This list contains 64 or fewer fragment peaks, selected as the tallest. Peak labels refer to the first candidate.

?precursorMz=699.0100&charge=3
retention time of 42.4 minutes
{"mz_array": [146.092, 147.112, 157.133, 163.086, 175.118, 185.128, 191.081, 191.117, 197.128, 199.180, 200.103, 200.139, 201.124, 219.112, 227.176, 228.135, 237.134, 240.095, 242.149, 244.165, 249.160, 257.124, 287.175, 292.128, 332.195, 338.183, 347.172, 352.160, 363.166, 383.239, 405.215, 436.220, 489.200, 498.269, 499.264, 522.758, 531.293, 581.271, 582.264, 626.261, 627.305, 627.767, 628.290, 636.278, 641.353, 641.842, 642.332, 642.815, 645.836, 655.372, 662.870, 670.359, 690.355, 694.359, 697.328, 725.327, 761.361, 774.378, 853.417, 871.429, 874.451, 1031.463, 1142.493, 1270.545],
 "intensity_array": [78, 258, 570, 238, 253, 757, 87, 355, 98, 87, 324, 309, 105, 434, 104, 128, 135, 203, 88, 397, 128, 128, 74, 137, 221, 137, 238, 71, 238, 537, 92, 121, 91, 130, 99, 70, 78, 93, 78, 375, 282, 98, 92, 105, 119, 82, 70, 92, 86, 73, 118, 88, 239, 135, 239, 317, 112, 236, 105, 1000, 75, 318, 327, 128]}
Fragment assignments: y1 147.11, y3 383.24, y4 498.27, y5 627.31, y6 774.38, y7 871.43, y7^2 436.22, y8 1031.46, b2 185.13, b3 332.20, b5 531.29, b6 694.36, y7-18 853.42, y9-17 1142.49, y10-17 1270.55, a2 157.13, int AF-28 191.12, int AQ 200.10, int AF 219.11, int HV 237.13, int LQ 242.15, int QQ 257.12, int QY 292.13, int FAQ 347.17, int DHV 352.16, int AQY 363.17, int QYL 405.22, int PFED 489.20, int PFEDHV 725.33
First choice: IAFAQYLQQC(cam)PFEDHVK isolated at M+1 (90%)
Calculated mass: 2093.0040 Da
Matched intensity: 62%
Bond coverage: 11 of 16
Source protein: Albumin (ALB, P02768)
Location: 49-65
Stretches of unproven order: I1-A2, A4-Q5, L7-Q9, H15-V16

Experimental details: Sample species: Homo sapiens. The sample: material: lung tissue; clinical group: lung squamous cell carcinoma tumor; method: label-free LC-MS/MS, Q Exactive, basic reversed-phase fractionation; fraction: bRPLC fraction 10. These are HCD spectra.